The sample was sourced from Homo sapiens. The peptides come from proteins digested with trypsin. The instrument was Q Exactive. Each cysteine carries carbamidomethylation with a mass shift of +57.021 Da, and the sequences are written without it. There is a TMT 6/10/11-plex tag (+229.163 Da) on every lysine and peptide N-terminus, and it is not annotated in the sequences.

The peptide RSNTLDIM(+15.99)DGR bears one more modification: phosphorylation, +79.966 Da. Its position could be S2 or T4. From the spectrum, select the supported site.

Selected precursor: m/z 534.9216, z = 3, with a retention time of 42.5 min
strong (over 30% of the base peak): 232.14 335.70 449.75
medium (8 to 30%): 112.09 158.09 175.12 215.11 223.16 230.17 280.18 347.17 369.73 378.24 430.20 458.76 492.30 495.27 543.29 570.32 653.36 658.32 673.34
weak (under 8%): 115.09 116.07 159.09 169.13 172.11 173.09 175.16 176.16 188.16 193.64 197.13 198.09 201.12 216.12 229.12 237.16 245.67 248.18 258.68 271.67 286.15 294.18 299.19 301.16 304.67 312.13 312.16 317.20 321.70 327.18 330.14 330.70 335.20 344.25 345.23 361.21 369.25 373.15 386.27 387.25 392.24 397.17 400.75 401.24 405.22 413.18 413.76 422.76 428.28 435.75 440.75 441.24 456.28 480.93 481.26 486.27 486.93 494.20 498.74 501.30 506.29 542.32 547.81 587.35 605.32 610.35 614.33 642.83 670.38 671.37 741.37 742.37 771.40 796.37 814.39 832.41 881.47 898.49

Checked against b(2)²⁺ at 237.16, b(3)²⁺ at 294.18 and b(3) at 587.35: T4 fits, no fit for S2. The modification is placed on T4, which gives RSNT(+79.97)LDIM(+15.99)DGR.

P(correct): 0.99
What each peak is: y(1) = 175.12; y(2) = 232.14; y(3) = 347.17; y(4) = 494.20; b(1) = 386.27; b(1)²⁺ = 193.64; b(2)²⁺ = 237.16; b(3) = 587.35; b(3)²⁺ = 294.18; b(6)²⁺ = 498.74; y(1)-NH3 = 158.09; y(2)-NH3 = 215.11; y(3)-NH3 = 330.14; y(4)-CH4SO = 430.20; y(5)-CH4SO = 543.29; y(6)-CH4SO = 658.32; y(7)-CH4SO = 771.40; b(2)-NH3 = 456.28; b(3)-NH3 = 570.32; b(4)-H3PO4 = 670.38; b(4)-H3PO4²⁺ = 335.70; b(5)-H3PO4²⁺ = 392.24; b(6)-H3PO4 = 898.49; b(6)-H3PO4²⁺ = 449.75; b(7)-H3PO4²⁺ = 506.29; int(LD-CO) = 201.12; int(LD) = 229.12; R-NH3 immonium = 112.09; whole tag = 230.17